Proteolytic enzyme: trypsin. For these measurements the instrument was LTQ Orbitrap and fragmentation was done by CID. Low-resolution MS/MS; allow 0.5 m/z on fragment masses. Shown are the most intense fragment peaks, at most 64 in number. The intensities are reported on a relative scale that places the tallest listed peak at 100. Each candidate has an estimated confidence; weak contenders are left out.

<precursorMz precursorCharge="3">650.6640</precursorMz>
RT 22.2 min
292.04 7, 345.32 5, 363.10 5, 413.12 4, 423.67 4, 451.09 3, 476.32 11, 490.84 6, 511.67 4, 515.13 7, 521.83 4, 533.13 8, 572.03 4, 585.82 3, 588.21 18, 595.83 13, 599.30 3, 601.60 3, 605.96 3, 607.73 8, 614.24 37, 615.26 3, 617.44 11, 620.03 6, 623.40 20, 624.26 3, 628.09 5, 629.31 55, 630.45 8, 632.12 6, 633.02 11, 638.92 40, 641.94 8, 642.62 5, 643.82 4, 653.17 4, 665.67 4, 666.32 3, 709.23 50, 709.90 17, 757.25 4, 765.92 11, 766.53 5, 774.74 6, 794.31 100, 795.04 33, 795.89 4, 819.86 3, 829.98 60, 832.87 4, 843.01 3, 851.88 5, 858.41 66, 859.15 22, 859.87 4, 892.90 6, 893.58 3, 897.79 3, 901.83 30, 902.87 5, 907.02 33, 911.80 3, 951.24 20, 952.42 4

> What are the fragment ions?
951.24 [y8] | 476.32 [y8^2+] | 588.21 [y10^2+] | 709.23 [y12^2+] | 765.92 [y13^2+] | 794.31 [y14^2+] | 829.98 [y15^2+] | 858.41 [y16^2+] | 901.83 [y17^2+] | 292.04 [b3] | 363.10 [b4] | 533.13 [b6] | 617.44 [b12^2+] | 952.42 [y8 M+1]

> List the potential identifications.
{"M[Oxidation]SGAGLIESHPHDIQITK": "99%"}

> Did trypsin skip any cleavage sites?
None present.